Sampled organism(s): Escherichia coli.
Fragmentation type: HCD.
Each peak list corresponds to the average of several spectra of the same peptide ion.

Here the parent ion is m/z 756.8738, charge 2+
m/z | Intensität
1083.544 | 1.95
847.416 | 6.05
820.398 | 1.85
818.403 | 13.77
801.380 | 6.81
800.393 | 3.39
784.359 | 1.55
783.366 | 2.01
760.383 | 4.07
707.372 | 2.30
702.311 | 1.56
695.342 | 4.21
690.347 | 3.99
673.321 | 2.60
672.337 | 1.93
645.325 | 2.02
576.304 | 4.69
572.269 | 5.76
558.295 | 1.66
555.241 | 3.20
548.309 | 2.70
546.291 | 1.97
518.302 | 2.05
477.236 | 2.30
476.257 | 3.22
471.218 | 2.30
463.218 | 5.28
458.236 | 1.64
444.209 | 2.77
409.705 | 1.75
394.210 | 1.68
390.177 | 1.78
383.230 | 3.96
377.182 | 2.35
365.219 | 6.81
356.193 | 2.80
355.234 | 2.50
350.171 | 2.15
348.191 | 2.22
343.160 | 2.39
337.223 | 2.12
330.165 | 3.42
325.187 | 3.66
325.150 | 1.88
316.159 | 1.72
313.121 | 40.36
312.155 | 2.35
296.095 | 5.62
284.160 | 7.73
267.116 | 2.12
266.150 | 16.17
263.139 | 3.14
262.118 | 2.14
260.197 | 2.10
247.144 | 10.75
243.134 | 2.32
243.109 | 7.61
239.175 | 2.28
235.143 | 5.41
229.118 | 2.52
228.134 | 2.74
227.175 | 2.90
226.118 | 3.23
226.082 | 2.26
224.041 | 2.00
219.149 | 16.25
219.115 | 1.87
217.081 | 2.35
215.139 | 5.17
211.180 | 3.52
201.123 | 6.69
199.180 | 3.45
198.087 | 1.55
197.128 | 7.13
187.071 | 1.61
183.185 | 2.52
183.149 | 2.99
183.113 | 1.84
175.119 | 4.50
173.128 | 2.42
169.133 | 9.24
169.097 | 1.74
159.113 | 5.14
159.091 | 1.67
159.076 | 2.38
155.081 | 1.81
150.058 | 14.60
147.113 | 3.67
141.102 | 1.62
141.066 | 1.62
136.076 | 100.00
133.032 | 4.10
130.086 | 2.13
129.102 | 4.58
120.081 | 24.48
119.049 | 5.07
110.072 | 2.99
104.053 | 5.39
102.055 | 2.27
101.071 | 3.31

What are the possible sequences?
FVTDLNQPVSVYM (confidence 99%)

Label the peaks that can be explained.
136.076  imm Y
313.121  y2
120.081  imm F
219.149  a2
266.150  int. PVS-H2O
150.058  y1
818.403  b7
247.144  b2
169.133  int. PV-CO
284.160  int. PVS
243.109  int. NQ
197.128  int. PV
801.380  b7-NH3
201.123  int. VT
235.143  int. VY-CO
104.053  imm M
463.218  b4
576.304  b5
695.342  y6
690.347  b6
383.230  int. PVSV
325.187  int. QPV
330.165  int. TDL
800.393  b7-H2O
101.071  imm Q
226.118  int. QP
263.139  int. VY
356.193  int. LNQ
444.209  int. TDLN
228.134  int. LN
548.309  a5
673.321  b6-NH3
229.118  int. DL
173.128  int. VT-CO
343.160  int. DLN
312.155  int. TDL-H2O
217.081  int. TD
471.218  int. DLNQ
348.191  b3
350.171  int. SVY
546.291  int. PVSVY
1083.544  b10-H2O
672.337  b6-H2O
183.113  int. VT-H2O
558.295  b5-H2O

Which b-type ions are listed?
b2, b3, b4, b5, b6 and b7.

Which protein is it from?
Inosine-5'-monophosphate dehydrogenase (guaB, P0ADG7), residues 141 to 153.

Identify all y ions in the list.
y1, y2 and y6.

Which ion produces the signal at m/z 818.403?
The ion at m/z 818.403 is b7, corresponding to the first 7 residues (FVTDLNQ), charge 1+.